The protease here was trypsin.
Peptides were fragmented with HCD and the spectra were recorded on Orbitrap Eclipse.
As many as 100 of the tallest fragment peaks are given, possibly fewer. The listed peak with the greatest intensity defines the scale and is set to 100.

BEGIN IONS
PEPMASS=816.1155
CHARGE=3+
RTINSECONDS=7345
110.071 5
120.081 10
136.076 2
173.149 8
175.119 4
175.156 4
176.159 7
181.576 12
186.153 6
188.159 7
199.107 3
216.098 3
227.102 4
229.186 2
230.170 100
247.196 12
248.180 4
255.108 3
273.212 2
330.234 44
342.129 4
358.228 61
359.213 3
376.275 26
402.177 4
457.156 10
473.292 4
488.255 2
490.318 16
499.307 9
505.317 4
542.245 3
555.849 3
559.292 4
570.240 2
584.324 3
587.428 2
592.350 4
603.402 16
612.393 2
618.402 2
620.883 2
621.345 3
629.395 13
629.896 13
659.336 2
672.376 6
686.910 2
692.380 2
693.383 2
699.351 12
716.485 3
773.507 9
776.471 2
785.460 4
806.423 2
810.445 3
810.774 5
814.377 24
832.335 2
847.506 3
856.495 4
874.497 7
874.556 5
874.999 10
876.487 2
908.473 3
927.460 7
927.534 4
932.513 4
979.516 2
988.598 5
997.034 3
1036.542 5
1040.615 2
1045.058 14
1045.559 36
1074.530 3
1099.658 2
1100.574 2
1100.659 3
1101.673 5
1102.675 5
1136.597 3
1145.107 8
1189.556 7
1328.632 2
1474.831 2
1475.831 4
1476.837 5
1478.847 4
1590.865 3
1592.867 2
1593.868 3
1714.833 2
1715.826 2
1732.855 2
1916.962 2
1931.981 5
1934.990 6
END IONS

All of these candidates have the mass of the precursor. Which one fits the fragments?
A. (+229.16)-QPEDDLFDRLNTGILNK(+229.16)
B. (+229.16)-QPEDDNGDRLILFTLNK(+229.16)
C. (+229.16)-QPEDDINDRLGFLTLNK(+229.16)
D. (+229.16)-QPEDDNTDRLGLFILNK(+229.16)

The answer is (+229.16)-QPEDDLFDRLNTGILNK(+229.16), option A. Matched b and y ion counts: 19 for A, 9 for B, 10 for C and 10 for D.

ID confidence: 99%
Ions assigned:
230.170 → whole tag
358.228 → b1
330.234 → a1
376.275 → y1
814.377 → b5
490.318 → y2
603.402 → y3
1045.058 → y16++
629.395 → y9++
629.896 → y9++ isotope
699.351 → b4
874.999 → y13++ isotope
457.156 → PEDD internal
120.081 → imm(F)
773.507 → y5
874.497 → y13++
927.460 → b6
1189.556 → b8
1102.675 → y8 isotope
874.556 → y6
810.774 → precursor-NH3+++ isotope
1101.673 → y8
1036.542 → y16-NH3++
988.598 → y7
473.292 → y2-NH3
342.129 → PED internal
227.102 → PE internal
584.324 → b3
716.485 → y4
1074.530 → b7
199.107 → PE-CO internal
810.445 → precursor-NH3+++
216.098 → NT internal
620.883 → y9-NH3++
1328.632 → b9-NH3
570.240 → PEDDL internal
686.910 → y10++